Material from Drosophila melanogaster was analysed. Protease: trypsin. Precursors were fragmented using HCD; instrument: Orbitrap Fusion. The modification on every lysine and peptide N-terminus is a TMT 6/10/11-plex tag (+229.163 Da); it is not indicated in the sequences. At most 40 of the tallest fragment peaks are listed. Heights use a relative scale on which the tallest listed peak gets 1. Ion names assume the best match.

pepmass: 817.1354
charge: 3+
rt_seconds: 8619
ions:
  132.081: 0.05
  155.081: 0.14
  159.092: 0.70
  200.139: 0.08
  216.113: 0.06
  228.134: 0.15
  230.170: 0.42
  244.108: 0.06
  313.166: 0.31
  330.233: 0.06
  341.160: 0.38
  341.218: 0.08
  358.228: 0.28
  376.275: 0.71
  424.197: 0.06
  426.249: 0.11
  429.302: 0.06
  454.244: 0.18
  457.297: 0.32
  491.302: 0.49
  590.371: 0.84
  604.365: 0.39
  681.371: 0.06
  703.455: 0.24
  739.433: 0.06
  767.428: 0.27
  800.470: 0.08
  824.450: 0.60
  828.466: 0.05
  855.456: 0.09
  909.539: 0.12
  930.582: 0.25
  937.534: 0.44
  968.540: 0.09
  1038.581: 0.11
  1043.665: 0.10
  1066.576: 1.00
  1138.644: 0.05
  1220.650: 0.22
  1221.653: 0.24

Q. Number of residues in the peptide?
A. The peptide has 17 residues.

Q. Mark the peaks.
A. y1 376.275 | y2 491.302 | y3 590.371 | y4 703.455 | y6 930.582 | y7 1043.665 | b1 358.228 | b2 457.297 | b3 604.365 | b4 767.428 | b5 824.450 | b6 937.534 | b7 1066.576 | b9 1220.650 | y5-NH3 800.470 | a1 330.233 | a2 429.302 | a4 739.433 | a6 909.539 | a7 1038.581 | int(PG) 155.081 | int(IN-CO) 200.139 | int(GW-CO) 216.113 | int(IN) 228.134 | int(GW) 244.108 | int(PGW) 341.160 | int(LIN) 341.218 | int(PGWL) 454.244 | int(PGWLIN) 681.371 | immonium W 159.092 | tag ion 230.170 | b9 M+1 1221.653

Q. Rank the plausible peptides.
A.
1. QVFYGLEPGWLINIVDK (0.99)

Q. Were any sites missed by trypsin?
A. No missed cleavages.

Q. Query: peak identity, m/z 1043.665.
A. Assignment for m/z 1043.665: y7, i.e. the last 7 residues (LINIVDK), charge 1+.